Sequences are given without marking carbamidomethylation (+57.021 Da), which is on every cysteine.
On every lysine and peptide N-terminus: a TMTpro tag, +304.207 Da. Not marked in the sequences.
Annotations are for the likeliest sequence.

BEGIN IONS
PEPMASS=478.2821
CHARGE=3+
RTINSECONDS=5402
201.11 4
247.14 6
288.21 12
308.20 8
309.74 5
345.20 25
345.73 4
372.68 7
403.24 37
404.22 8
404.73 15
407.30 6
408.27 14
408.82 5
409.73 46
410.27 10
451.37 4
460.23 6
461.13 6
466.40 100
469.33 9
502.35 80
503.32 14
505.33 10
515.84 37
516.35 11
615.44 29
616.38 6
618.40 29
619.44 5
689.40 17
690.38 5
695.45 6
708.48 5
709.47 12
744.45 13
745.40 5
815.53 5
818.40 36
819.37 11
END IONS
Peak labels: 288.21 -> y2 | 308.20 -> y5++ | 345.20 -> b4++ | 372.68 -> y6++ | 403.24 -> y3 | 404.22 -> y3 iso1 | 408.27 -> y7++ | 409.73 -> b5++ | 466.40 -> b6++ | 502.35 -> y4 | 503.32 -> y4 iso1 | 505.33 -> b2 | 515.84 -> b7++ | 615.44 -> y5 | 616.38 -> y5 iso1 | 618.40 -> b3 | 619.44 -> b3 iso1 | 689.40 -> b4 | 690.38 -> b4 iso1 | 744.45 -> y6 | 745.40 -> y6 iso1 | 815.53 -> y7 | 818.40 -> b5 | 819.37 -> b5 iso1
First choice: EALAELVDLR
Chance of being right: 99%
Mods: only the fixed ones
Elemental formula: C57[13C]7H110N14[15N]2O20
Intensity explained: 83%
Cleavages seen: 7 of 9
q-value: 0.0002
Species: Streptomyces formicae
Neutral mass: 1431.824 Da

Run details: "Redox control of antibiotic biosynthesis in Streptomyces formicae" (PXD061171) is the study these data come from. The origin of the sample is Streptomyces formicae. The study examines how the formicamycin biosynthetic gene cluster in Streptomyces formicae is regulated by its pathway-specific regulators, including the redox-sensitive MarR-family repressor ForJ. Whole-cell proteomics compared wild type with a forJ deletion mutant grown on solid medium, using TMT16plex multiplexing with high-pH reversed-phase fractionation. Experimental condition: material: whole-cell biomass; medium: SFM agar; time: 5 days growth. Protein cleavage by trypsin. Which instrument and fragmentation? Orbitrap Eclipse and CID. Fragment m/z values are accurate only to about 0.5.